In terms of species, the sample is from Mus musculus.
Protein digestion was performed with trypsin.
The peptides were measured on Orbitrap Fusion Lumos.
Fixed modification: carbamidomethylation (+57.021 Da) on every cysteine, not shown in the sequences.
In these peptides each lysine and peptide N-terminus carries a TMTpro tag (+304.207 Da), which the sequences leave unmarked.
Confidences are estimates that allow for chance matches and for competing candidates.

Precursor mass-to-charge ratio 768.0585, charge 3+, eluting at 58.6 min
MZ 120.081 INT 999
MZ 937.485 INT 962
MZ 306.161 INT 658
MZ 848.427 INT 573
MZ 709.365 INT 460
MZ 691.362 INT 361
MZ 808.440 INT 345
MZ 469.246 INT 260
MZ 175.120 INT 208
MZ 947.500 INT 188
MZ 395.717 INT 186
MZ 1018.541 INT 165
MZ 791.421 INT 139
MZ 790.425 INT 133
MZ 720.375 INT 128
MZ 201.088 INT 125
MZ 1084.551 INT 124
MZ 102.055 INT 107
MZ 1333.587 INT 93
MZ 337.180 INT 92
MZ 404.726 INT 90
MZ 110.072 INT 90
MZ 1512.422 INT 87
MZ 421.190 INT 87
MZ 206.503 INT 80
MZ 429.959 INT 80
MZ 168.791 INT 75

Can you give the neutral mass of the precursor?
Evaluating 3 × (m/z − 1.00728) gives 2301.154 Da.

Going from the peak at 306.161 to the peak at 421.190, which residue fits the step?
The two peaks differ by 115.029; this matches aspartate (D), residue mass 115.027.

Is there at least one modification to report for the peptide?
The answer is no.

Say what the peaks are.
175.120: y1+ | 306.161: y2+ | 421.190: y3+ | 720.375: y6+ | 848.427: y8+ | 947.500: y9+ | 1018.541: y10+ | 709.365: b4+ | 808.440: b5+ | 937.485: b6+ | 1084.551: b7+ | 691.362: b4-H2O+ | 790.425: b5-H2O+ | 201.088: internal AE | 102.055: immonium E | 120.081: immonium F

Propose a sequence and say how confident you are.
1) ETSSVEFAEAVGASLVDMR, probability 99%

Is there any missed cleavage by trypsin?
None present.

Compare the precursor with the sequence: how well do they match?
Using the theoretical m/z of 768.0567, one obtains an error of +2.3 ppm.